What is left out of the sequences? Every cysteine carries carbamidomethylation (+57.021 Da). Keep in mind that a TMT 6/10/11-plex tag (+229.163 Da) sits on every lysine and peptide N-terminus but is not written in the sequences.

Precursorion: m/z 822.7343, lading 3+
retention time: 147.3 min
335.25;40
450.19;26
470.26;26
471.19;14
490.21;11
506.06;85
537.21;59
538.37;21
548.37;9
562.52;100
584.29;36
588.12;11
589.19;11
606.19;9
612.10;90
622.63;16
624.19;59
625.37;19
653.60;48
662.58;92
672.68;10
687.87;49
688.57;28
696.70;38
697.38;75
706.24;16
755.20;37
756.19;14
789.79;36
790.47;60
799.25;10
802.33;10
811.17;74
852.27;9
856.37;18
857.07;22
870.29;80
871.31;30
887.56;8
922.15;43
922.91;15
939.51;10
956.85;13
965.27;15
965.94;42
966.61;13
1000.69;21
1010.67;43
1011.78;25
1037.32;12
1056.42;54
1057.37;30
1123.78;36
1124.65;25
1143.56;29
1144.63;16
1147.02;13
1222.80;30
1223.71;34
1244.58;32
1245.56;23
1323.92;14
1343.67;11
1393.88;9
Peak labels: 335.25 y_2 +CR; 450.19 y_3 +D; 537.21 y_4 +S; 624.19 y_5 +S; 755.20 y_6 +M; 870.29 y_7 +D; 1056.42 y_8 +W; 1143.56 y_9 +S; 1244.58 y_10 +T; 622.63 y_10 2+; 1343.67 y_11 +V; 672.68 y_11 2+; 584.29 b_3 +IQL; 939.51 b_6 +PEE; 1010.67 b_7 +A; 1123.78 b_8 +I; 1222.80 b_9 +V; 612.10 b_9 2+; 1323.92 b_10 +T; 662.58 b_10 2+; 706.24 b_11 2+ +S; 799.25 b_12 2+ +W; 856.37 b_13 2+ +D; 922.15 b_14 2+ +M; 965.94 b_15 2+ +S; 1147.02 b_18 2+ +SDC; 606.19 y_5-H2O; 852.27 y_7-H2O; 653.60 b_10-H2O 2+; 538.37 y_4 13C; 625.37 y_5 13C; 756.19 y_6 13C; 871.31 y_7 13C; 1011.78 b_7 13C; 1057.37 y_8 13C; 1124.65 b_8 13C; 1144.63 y_9 13C; 1245.56 y_10 13C
Assignment: IQLPEEAIVTSWDMSSDCR (prob. 99%)
Modified residues: only the fixed ones | Formula: C102[13C]4H169N26[15N]O36S2 | Calculated mass: 2465.1770 Da | Bonds covered: 14 of 18 | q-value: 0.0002 | Organism: Paratrimastix pyriformis | Order not shown by the fragments: I1-L3, P4-E6

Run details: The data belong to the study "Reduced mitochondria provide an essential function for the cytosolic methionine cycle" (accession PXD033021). Organism(s): Paratrimastix pyriformis. Experimental condition: material: cells; tmt channels: differential centrifugation subcellular fractions (LOPIT). The protein sample was treated with trypsin for digestion. Fragmentation: CID; instrument: Orbitrap Fusion. Fragment tolerance: 0.5 m/z.